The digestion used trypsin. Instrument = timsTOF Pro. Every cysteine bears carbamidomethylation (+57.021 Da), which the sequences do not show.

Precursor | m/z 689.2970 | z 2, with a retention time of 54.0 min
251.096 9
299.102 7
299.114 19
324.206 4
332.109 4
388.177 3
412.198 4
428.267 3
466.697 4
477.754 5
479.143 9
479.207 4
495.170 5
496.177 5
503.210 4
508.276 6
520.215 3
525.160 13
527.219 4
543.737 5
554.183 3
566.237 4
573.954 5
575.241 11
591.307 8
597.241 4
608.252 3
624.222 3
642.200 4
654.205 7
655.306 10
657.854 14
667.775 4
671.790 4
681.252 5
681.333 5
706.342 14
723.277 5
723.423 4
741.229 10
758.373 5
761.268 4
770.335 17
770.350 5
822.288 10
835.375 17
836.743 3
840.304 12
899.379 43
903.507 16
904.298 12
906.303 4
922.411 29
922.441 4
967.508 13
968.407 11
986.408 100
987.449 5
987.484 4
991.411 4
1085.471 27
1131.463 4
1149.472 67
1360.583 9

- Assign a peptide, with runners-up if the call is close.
  DIYSEDM[Oxidation]FDVK (99%)

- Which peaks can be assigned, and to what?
  int. SED at 332.109; int. SEDM[Oxidation] at 479.143; b4 at 479.207; int. YSED at 495.170; y4 at 508.276; int. DM[Oxidation]FD at 525.160; y9-H2O(2+) at 566.237; y9(2+) at 575.241; y5-CH4SO at 591.307; b5 at 608.252; y5 at 655.306; y6-CH4SO at 706.342; b6 at 723.277; y6 at 770.335; y7-CH4SO at 835.375; y7 at 899.379; y8-CH4SO at 922.411; y8-H2O at 968.407; y8 at 986.408; y9-CH4SO at 1085.471; y9-H2O at 1131.463; y9 at 1149.472